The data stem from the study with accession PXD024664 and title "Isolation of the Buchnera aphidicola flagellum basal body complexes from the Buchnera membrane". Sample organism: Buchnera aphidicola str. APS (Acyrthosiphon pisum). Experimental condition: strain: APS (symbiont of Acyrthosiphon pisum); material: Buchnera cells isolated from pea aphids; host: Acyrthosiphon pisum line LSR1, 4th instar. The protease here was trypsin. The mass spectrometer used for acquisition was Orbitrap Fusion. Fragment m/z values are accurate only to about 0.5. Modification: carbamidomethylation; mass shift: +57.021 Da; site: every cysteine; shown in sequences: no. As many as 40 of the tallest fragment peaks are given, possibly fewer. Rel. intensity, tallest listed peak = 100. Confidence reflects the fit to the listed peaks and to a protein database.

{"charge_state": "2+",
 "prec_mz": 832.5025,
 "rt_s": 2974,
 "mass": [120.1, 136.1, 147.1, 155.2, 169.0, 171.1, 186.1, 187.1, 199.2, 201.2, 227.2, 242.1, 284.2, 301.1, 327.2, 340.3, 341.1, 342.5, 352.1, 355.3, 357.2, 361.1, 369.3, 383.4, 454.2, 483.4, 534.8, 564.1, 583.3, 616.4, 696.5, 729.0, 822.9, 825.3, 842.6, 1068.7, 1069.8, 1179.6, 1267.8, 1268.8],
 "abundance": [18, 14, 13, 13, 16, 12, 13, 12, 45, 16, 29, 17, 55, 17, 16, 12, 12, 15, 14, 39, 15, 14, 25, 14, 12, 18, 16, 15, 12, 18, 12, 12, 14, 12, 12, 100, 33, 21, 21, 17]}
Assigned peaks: 147.1 is y1 +K, 616.4 is y5, 842.6 is y7 +LI, 1068.7 is y9 +PE, 534.8 is y9++, 1267.8 is y11 +AQ, 227.2 is b2 +II, 284.2 is b3 +G, 355.3 is y3-H2O, 483.4 is y4-H2O, 199.2 is a2, 369.3 is a4, 1069.8 is y9 isotope, 1268.8 is y11 isotope
Candidates:
1. IIGLAQPELIDQIIK (99%)
PTMs: none; Calculated mass: 1662.9920 Da; Mass error: -0.9 ppm; Bond coverage: 7 of 14; Source protein: UPF0250 protein BU488 (BU488, P57559)